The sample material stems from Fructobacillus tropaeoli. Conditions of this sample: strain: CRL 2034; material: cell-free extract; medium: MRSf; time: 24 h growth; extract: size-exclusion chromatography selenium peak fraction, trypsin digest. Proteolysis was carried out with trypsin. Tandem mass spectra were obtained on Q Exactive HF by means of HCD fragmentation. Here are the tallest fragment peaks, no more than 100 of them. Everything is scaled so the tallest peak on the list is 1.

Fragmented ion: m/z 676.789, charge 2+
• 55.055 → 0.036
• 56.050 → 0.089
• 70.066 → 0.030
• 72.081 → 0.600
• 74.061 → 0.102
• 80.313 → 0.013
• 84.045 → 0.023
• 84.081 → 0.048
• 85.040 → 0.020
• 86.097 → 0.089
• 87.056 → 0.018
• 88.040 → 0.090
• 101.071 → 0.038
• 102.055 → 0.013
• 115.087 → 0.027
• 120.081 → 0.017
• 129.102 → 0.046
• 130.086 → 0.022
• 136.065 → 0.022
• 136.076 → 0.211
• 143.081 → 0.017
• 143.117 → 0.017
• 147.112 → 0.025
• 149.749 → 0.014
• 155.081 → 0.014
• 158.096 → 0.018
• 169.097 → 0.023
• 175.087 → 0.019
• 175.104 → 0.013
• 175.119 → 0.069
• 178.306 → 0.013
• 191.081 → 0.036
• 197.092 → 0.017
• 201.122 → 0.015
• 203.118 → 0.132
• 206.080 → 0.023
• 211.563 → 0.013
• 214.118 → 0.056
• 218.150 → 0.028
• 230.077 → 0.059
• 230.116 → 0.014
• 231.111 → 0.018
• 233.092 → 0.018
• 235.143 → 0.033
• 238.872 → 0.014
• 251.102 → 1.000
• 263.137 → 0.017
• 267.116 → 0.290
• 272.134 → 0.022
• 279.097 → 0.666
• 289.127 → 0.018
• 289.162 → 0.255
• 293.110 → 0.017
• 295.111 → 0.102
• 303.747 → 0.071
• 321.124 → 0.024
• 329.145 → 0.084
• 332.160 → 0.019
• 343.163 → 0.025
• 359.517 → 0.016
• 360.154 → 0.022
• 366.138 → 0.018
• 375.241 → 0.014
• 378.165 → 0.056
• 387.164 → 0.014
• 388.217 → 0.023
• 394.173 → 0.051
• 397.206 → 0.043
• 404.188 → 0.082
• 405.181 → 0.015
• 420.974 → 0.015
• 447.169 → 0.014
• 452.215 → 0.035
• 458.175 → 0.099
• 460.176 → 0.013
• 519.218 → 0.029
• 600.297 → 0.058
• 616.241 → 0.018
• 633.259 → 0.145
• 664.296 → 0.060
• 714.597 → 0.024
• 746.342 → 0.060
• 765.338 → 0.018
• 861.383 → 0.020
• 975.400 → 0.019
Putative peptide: DYVNDINDDNR - 0.99
Matched intensity: 63%; Cleavages seen: 8 of 10; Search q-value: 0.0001; Precursor neutral mass: 1351.563 Da
Labelled peaks:
- 251.102: a2
- 279.097: b2
- 72.081: imm V
- 289.162: y2
- 136.076: imm Y
- 633.259: y5
- 88.040: a1
- 86.097: imm L/I
- 329.145: internal-VND
- 404.188: y3
- 175.119: y1
- 746.342: y6
- 230.077: internal-ND
- 214.118: internal-VN
- 378.165: b3
- 235.143: internal-YV-CO
- 519.218: y4
- 343.163: internal-NDI
- 272.134: y2-NH3
- 360.154: b3-H2O
- 87.056: imm N
- 263.137: internal-YV
- 387.164: y3-NH3